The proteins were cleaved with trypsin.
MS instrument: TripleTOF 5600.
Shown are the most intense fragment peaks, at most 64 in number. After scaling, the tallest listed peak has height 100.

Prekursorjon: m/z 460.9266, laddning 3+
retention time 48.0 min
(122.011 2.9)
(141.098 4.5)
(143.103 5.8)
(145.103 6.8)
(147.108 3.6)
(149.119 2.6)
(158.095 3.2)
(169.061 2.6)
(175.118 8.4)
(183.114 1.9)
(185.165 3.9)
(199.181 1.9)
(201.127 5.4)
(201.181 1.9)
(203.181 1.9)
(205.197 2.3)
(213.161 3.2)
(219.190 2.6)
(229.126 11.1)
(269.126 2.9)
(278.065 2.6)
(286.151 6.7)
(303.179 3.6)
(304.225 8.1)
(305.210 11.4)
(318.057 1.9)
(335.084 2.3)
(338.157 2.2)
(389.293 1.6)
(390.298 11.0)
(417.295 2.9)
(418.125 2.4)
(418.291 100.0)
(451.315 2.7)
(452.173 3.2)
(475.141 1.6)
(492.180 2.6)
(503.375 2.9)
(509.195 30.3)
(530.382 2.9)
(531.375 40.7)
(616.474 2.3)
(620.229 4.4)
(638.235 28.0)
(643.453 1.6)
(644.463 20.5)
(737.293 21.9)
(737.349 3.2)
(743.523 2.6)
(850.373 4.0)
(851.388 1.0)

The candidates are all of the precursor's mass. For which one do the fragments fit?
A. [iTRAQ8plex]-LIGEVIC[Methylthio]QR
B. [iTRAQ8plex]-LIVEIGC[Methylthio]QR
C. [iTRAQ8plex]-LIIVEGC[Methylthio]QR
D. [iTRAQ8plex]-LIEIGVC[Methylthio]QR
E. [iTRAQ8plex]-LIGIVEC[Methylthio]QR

Pick C, [iTRAQ8plex]-LIIVEGC[Methylthio]QR. Matched fragment ions of the b and y series: 5 for A, 6 for B, 10 for C, 5 for D and 5 for E.

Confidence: 0.99
Labelled peaks:
418.291,b1
531.375,b2
509.195,y4
638.235,y5
737.293,y6
644.463,b3
305.210,intact tag
390.298,a1
175.118,y1
286.151,y2-NH3
620.229,y5-H2O
185.165,int IV-CO
303.179,y2
452.173,y3
158.095,y1-NH3
213.161,int IV
743.523,b4
616.474,a3
335.084,int GC[Methylthio]Q